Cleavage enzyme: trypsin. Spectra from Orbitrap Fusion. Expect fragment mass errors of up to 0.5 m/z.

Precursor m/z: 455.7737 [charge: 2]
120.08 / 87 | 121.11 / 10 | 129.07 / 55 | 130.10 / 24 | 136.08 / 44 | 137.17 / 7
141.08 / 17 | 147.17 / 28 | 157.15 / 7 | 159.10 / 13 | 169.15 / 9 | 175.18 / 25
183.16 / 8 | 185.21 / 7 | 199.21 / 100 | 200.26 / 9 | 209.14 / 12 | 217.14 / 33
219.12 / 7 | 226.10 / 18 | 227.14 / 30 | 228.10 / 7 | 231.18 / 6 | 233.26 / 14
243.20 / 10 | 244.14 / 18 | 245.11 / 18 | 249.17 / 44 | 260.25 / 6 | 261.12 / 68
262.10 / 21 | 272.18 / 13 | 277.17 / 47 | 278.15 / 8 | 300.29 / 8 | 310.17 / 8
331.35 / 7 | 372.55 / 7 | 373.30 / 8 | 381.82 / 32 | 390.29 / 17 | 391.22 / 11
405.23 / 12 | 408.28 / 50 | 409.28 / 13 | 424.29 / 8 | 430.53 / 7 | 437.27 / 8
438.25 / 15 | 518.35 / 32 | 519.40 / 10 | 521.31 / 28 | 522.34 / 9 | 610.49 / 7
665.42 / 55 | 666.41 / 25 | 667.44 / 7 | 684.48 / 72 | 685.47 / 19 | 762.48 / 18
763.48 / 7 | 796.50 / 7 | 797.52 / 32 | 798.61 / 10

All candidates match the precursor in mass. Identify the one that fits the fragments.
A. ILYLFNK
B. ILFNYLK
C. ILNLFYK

A = ILYLFNK. b and y ions matched in the spectrum: 8 for A, 5 for B and 5 for C.

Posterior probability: 99%
Peak annotations:
a2+: 199.21
imm(F): 120.08
y5+: 684.48
y2+: 261.12
y1-H2O+: 129.07
y3+: 408.28
imm(Y): 136.08
y6+: 797.52
b2+: 227.14
y4+: 521.31
y1+: 147.17
y5+ isotope: 685.47
y2-NH3+: 244.14
b3+: 390.29
y3+ isotope: 409.28
b2-H2O+: 209.14
y6+ isotope: 798.61
y2-H2O+: 243.20
y4+ isotope: 522.34
b3-NH3+: 373.30